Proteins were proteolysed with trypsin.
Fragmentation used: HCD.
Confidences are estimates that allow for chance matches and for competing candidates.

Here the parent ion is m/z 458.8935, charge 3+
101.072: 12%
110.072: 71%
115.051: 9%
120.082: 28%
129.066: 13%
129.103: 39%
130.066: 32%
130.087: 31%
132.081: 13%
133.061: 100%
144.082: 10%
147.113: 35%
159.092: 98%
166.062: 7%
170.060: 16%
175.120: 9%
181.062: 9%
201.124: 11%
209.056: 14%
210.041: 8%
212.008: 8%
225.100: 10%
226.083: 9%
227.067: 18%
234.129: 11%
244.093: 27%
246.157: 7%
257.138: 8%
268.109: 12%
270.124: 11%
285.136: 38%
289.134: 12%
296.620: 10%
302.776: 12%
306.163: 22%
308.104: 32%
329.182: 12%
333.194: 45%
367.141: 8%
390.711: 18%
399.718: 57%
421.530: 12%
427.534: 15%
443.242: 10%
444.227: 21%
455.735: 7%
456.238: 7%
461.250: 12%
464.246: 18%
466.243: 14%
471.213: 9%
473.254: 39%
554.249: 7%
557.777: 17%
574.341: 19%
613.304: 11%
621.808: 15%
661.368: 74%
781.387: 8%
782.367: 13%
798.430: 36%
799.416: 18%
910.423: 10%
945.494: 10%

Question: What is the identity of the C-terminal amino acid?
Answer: It is lysine (K).

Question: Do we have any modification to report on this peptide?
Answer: Nope.

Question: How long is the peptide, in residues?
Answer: Its length is 10 residues.

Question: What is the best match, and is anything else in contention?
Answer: DQWFHSLQWK
Confidence: 0.99

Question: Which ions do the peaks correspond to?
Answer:
imm Q: 101.072
imm H: 110.072
imm F: 120.082
y1-H2O: 129.103
y1-NH3: 130.087
y1: 147.113
imm W: 159.092
internal-SL: 201.124
internal-HS: 225.100
b2-H2O: 226.083
b2-NH3: 227.067
b2: 244.093
internal-FH: 285.136
internal-SLQ: 329.182
y2: 333.194
y6-H2O(2+): 390.711
y6(2+): 399.718
y3-H2O: 443.242
y3-NH3: 444.227
y3: 461.250
y7-H2O(2+): 464.246
internal-HSLQ: 466.243
internal-WFH: 471.213
y7(2+): 473.254
y8-NH3(2+): 557.777
y4: 574.341
y9-NH3(2+): 621.808
y5: 661.368
y6: 798.430
y7: 945.494

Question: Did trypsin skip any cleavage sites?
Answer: None were missed.

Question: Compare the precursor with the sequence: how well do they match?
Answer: The calculated m/z is 458.8912, so the error is +5.1 ppm.

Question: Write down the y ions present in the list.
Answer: y1, y2, y3, y4, y5, y6 and y7.